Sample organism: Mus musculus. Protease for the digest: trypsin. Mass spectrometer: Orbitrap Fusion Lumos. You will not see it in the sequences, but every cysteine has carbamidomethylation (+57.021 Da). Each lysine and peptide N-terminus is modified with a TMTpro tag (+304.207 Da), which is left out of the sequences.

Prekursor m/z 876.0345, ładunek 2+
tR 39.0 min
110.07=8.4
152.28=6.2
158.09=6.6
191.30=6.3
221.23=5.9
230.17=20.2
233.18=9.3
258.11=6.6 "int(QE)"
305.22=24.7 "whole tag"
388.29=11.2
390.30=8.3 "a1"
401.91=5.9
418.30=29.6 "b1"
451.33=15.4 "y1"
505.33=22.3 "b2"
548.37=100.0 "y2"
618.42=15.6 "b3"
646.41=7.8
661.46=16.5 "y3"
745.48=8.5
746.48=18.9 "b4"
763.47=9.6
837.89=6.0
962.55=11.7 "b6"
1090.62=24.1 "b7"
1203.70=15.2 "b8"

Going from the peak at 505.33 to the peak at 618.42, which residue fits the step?
The gap comes to 113.09. The residue that fits is leucine or isoleucine (L/I), residue mass 113.08.

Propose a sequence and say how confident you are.
LSLQESQLPK [99%]

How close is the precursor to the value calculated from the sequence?
The error is +3.3 ppm relative to the theoretical m/z of 876.0316.